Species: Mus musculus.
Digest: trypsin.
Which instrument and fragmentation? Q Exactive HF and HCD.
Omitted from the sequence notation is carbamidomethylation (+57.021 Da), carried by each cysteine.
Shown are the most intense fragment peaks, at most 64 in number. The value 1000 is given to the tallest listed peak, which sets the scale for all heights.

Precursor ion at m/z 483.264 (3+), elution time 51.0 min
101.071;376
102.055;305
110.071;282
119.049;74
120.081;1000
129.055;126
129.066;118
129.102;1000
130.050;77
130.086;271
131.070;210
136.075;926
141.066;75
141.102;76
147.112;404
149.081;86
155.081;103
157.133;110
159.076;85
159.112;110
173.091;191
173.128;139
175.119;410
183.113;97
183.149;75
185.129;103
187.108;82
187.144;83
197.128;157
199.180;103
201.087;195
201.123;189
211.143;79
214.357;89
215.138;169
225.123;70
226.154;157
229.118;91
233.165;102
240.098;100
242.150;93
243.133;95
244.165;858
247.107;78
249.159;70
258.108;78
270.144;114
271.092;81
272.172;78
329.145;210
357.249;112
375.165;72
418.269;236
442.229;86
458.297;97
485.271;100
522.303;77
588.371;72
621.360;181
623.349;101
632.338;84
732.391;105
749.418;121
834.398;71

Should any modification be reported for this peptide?
No, none to report.

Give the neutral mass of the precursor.
By the relation M = (m/z − 1.00728) × 3, M is 1446.770 Da.

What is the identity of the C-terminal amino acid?
The residue is lysine (K).

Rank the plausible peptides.
AEQLASVQYTLPK (0.99)

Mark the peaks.
101.07 Q immonium
102.06 E immonium
129.10 y1-18
130.09 y1-17
136.08 Y immonium
147.11 y1
173.09 a2
201.09 b2
226.15 y2-18
244.17 y2
329.15 b3
357.25 y3
442.23 b4
458.30 y4
621.36 y5
732.39 y6-17
749.42 y6

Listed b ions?
b2, b3 and b4.

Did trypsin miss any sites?
Missed cleavages: none.